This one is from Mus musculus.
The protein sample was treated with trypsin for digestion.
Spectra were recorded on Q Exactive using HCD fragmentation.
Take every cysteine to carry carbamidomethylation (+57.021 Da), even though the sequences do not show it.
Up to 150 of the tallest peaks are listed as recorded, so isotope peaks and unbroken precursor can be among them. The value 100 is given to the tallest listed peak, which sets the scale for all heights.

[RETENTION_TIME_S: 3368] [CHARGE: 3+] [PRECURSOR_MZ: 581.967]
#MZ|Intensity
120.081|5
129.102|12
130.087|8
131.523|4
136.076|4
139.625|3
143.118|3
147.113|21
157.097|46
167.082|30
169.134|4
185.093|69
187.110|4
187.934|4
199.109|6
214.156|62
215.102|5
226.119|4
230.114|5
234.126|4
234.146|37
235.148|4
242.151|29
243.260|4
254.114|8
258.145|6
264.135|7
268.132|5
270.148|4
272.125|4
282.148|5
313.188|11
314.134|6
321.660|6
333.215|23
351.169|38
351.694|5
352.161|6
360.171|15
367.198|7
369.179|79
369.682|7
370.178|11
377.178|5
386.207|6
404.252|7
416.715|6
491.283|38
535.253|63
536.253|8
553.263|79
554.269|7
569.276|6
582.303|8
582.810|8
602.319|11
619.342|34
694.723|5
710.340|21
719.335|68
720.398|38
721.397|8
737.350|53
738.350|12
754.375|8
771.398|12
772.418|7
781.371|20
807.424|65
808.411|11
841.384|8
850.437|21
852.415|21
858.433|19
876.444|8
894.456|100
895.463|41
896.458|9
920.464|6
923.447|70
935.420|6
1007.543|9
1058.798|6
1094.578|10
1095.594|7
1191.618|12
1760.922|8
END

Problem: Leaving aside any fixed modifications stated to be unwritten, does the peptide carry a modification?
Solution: No.

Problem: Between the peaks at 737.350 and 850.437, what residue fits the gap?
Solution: The difference is 113.087, which corresponds to leucine or isoleucine (L/I), residue mass 113.084.

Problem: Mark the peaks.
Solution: 129.102 (y1-H2O) | 130.087 (y1-NH3) | 147.113 (y1) | 157.097 (a2) | 167.082 (b2-H2O) | 185.093 (b2) | 187.110 (int VS) | 230.114 (int TQ) | 234.146 (y2) | 235.148 (y2 isotope) | 254.114 (int SPS-H2O) | 258.145 (int SAV) | 264.135 (b3-H2O) | 272.125 (int SPS) | 282.148 (b3) | 333.215 (y3) | 351.169 (b4-H2O) | 351.694 (y7-H2O^2) | 369.179 (b4) | 370.178 (b4 isotope) | 386.207 (int QSAV) | 404.252 (y4) | 491.283 (y5) | 535.253 (b6-H2O) | 536.253 (b6-H2O isotope) | 553.263 (b6) | 554.269 (b6 isotope) | 602.319 (y6-NH3) | 619.342 (y6) | 719.335 (b8-H2O) | 720.398 (y7) | 721.397 (y7 isotope) | 737.350 (b8) | 738.350 (b8 isotope) | 771.398 (y16-H2O^2) | 807.424 (y8) | 850.437 (b9) | 876.444 (y9-H2O) | 894.456 (y9) | 895.463 (y9 isotope) | 1007.543 (y10) | 1094.578 (y11) | 1191.618 (y12)

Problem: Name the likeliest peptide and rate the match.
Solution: PSPSPSPSLSSTQSAVSK
Confidence: 99%

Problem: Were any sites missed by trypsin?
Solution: Missed cleavages: none.

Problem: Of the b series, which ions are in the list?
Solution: b2, b3, b4, b6, b8 and b9.

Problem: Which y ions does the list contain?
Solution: y1, y2, y3, y4, y5, y6, y7, y8, y9, y10, y11 and y12.